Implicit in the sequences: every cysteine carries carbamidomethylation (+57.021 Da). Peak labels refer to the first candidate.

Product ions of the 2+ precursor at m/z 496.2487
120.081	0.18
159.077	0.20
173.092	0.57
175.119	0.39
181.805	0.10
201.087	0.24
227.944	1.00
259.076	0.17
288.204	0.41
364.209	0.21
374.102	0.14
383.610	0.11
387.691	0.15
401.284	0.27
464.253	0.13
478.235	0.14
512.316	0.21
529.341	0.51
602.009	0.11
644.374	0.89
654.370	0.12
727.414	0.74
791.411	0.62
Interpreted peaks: 173.092 a2 | 175.119 y1 | 201.087 b2 | 288.204 y2 | 387.691 y6-NH3++ | 401.284 y3 | 512.316 y4-NH3 | 529.341 y4 | 644.374 y5 | 727.414 y6-CH4SO | 791.411 y6
Best match: AEM(+15.99)DQILR [near certain]
Modifications: oxidation on M3
Molecular formula: C40H70N12O15S
Theoretical neutral mass: 990.4804 Da
Mass error: +2.4 ppm
Explained intensity: 66%
Measured neutral mass: 990.483 Da
Residues whose order the peaks leave open: A1-E2

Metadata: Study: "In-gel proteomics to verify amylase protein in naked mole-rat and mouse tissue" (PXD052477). Species listed for the study: Mus musculus and Heterocephalus glaber. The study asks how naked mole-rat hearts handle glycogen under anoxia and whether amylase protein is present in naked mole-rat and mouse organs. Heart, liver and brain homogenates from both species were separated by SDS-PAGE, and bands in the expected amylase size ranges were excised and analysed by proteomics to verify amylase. Sample conditions: extract: in-gel tryptic digest. For digestion, trypsin was used. Fragmentation: HCD; instrument: Orbitrap Exploris 480.